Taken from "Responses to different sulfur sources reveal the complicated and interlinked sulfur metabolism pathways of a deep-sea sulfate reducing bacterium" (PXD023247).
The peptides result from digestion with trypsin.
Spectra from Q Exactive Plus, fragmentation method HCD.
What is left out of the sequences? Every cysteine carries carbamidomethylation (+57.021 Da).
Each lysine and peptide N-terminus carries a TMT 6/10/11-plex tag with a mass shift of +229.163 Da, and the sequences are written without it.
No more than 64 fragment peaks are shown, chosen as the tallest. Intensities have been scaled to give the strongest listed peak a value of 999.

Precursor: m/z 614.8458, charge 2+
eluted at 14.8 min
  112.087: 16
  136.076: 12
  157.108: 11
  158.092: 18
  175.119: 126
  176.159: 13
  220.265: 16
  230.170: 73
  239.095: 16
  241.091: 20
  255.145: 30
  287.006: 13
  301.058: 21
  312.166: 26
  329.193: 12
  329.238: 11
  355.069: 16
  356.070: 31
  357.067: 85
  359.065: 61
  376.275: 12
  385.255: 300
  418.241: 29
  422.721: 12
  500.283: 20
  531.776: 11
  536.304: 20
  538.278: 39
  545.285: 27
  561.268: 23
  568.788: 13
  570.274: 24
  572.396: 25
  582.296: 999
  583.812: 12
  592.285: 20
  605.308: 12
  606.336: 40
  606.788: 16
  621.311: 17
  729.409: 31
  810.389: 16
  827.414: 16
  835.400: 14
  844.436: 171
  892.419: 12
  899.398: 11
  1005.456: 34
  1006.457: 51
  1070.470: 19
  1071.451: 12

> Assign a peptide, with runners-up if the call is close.
VREDDPLR
Estimated probability: 0.90

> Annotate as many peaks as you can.
385.26 [y3], 844.44 [b5], 175.12 [y1], 230.17 [cleaved tag], 606.34 [precursor-17^2], 729.41 [b4], 500.28 [y4], 158.09 [y1-17], 112.09 [imm. R-17], 827.41 [b5-17], 422.72 [b5^2], 157.11 [y1-18], 329.24 [b1]

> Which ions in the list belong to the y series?
y1, y3 and y4.